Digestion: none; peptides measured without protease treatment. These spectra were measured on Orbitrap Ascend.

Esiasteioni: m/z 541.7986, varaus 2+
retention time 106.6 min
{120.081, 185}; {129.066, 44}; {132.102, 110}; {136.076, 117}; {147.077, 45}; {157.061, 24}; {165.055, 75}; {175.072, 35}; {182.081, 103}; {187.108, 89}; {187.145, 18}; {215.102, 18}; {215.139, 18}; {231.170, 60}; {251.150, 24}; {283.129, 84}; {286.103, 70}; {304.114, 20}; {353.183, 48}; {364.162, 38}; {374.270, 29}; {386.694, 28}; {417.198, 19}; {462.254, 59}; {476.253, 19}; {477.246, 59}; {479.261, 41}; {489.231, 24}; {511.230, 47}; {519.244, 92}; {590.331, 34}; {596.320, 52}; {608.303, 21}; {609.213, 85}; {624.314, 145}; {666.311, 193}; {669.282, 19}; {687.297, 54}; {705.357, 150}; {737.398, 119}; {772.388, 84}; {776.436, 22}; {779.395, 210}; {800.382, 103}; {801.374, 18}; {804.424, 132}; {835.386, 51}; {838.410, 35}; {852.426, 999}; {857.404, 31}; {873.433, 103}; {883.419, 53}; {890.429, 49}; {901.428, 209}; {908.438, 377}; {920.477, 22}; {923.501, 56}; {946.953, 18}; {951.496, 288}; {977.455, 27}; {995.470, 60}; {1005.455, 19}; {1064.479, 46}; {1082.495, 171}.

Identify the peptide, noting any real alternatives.
FPEHLIDVL [almost certain]

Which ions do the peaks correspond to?
120.081,immonium F
132.102,y1
231.170,y2
364.162,int. PEH
476.253,b8++
477.246,int. PEHL
479.261,int. HLID
511.230,b4
590.331,int. PEHLI
596.320,a5
624.314,b5
705.357,int. PEHLID
737.398,b6
852.426,b7
923.501,a8
951.496,b8

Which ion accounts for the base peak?
Peak at m/z 852.426, assigned b7: the first 7 residues (FPEHLID), charge 1+.

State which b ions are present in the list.
b4, b5, b6, b7 and b8.

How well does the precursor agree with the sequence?
Computed m/z 541.7977, giving +1.7 ppm error.